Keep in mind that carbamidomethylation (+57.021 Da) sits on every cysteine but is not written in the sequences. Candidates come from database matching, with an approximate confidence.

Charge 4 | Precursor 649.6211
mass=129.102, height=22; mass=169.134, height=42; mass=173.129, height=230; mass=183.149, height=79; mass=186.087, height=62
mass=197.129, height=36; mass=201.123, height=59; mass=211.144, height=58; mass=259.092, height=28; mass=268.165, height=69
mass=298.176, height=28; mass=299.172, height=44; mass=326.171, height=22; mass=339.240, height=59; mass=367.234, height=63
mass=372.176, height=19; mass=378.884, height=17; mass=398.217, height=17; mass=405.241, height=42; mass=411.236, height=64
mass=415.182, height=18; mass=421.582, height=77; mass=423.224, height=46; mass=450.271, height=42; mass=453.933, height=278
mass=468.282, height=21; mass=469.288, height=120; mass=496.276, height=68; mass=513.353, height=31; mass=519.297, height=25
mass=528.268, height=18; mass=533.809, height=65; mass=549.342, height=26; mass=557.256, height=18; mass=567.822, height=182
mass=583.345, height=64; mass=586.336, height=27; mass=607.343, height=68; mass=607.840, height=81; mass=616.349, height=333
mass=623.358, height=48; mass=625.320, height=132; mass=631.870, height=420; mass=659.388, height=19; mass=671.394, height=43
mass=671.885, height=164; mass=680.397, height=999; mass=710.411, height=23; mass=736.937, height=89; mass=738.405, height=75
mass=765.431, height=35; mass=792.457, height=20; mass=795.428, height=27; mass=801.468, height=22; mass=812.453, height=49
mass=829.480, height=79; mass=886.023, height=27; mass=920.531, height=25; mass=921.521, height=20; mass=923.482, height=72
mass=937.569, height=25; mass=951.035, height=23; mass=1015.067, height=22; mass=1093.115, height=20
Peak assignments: 513.353 y4; 937.569 y9; 469.288 y9^2; 533.809 y10^2; 583.345 y11^2; 631.870 y12^2; 421.582 y12^3; 680.397 y13^2; 453.933 y13^3; 736.937 y14^2; 829.480 y16^2; 886.023 y17^2; 1015.067 y19^2; 1093.115 y21^2; 201.123 b2; 298.176 b3; 468.282 b5; 129.102 y1-18; 623.358 y12-17^2; 671.394 y13-18^2; 671.885 y13-17^2; 792.457 y15-17^2; 450.271 b5-18; 549.342 b6-18; 173.129 a2; 169.134 int(PV-28); 183.149 int(LP-28); 186.087 int(GQ); 197.129 int(PV); 211.144 int(LP); 259.092 int(EE); 268.165 int(PLG); 299.172 int(LGQ); 326.171 int(PVE); 367.234 int(PLGV); 372.176 int(EEL); 415.182 int(GVEE); 423.224 int(PPVE); 496.276 int(PLGVE); 625.320 int(PLGVEE)
Hits: {"SLPLGVEELGQLPPVEGPGGRPLRK": "99%"}
Modifications: none | Formula: C116H195N33O34 | Theoretical neutral mass: 2594.4544 Da | Neutral mass: 2594.455 Da | Residues whose order the peaks leave open: S1-L2, G10-Q11, G17-R21, P22-K25

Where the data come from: Sample details: run type: standard. Dissociation method: HCD. Material: synthetic peptides.